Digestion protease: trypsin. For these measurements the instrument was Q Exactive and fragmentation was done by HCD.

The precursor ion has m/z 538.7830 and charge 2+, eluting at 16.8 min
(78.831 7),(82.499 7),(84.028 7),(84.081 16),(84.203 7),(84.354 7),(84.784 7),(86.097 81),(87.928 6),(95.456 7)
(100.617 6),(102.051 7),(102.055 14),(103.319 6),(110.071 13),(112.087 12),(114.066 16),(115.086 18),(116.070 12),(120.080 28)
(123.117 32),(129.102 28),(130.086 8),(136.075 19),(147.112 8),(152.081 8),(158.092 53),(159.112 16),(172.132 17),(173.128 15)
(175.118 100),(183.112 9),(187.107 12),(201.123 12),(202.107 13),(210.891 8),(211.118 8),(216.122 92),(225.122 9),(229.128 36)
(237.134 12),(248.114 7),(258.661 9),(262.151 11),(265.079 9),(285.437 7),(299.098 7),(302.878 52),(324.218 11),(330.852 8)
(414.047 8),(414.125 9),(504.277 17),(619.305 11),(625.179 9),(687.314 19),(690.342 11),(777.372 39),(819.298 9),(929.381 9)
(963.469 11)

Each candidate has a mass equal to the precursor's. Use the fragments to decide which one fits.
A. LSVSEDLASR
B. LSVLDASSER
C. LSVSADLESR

C
Count the b and y ions that match: 6 for A, 4 for B and 8 for C.

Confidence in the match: confident, 99%
Fragment assignments: 175.118 = y(1)+, 86.097 = Imm-L/I, 158.092 = y(1)-NH3+, 777.372 = y(7)+, 504.277 = y(4)+, 173.128 = a(2)+, 102.055 = Imm-E, 201.123 = b(2)+, 112.087 = Imm-R-NH3, 262.151 = y(2)+, 619.305 = y(5)+, 963.469 = y(9)+, 690.342 = y(6)+, 183.112 = b(2)-H2O+